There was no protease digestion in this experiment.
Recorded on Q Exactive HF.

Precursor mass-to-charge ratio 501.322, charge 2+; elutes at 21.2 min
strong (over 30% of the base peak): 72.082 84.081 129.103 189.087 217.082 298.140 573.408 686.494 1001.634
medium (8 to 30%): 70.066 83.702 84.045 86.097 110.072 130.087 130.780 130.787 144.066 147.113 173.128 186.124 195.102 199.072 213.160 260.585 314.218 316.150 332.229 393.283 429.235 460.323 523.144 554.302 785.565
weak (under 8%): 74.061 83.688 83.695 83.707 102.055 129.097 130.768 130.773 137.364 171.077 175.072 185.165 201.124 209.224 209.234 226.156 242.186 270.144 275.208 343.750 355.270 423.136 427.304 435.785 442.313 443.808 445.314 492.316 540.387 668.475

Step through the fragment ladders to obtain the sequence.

The precursor appears at m/z 501.322 with charge 2+; its neutral mass is 1000.629 Da.

y series read C-terminus first; origin at water plus a proton (19.018):
y1 147.113: +128.095 = K
y2 275.208: +128.095 = K
y3 332.229: +57.021 = G
y4 460.323: +128.094 = K
y5 573.408: +113.085 = L/I
y6 686.494: +113.086 = L/I
y7 785.565: +99.071 = V
Delta mass, final y ion to intact peptide (MH+): 216.07 = a mass that would fit D + T, or E + S

b ions, from the N-terminus, starting at a proton (1.007):
b2 217.082: +216.075 = a mass that would fit C + L/I, or D + T, or E + S
b3 316.150: +99.068 = V
b4 429.235: +113.085 = L/I

Partial sequence: <gap 216.075>VLLKGKK. Leu and Ile weigh the same, so both are written L.

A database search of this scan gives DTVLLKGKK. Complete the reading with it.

The gap of 216.075 is DT, calculated 216.075.
Total: 1000.628 Da calculated, 1000.629 Da from the precursor.

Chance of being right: 99%
Identified fragments:
  147.11 y1
  275.21 y2
  332.23 y3
  460.32 y4
  573.41 y5
  686.49 y6
  343.75 y6²⁺
  785.57 y7
  393.28 y7²⁺
  443.81 y8²⁺
  217.08 b2
  316.15 b3
  429.24 b4
  129.10 y1-H2O
  130.09 y1-NH3
  314.22 y3-H2O
  442.31 y4-H2O
  199.07 b2-H2O
  298.14 b3-H2O
  189.09 a2
  492.32 prec-H2O²⁺
  1001.63 prec
  173.13 internal-TV-CO
  185.17 internal-VL-CO
  186.12 internal-KG
  201.12 internal-TV
  213.16 internal-VL
  242.19 internal-LK
  355.27 internal-LLK
  427.30 internal-LKGK
  72.08 Imm-V
  74.06 Imm-T
  84.08 Imm-K-NH3
  86.10 Imm-L/I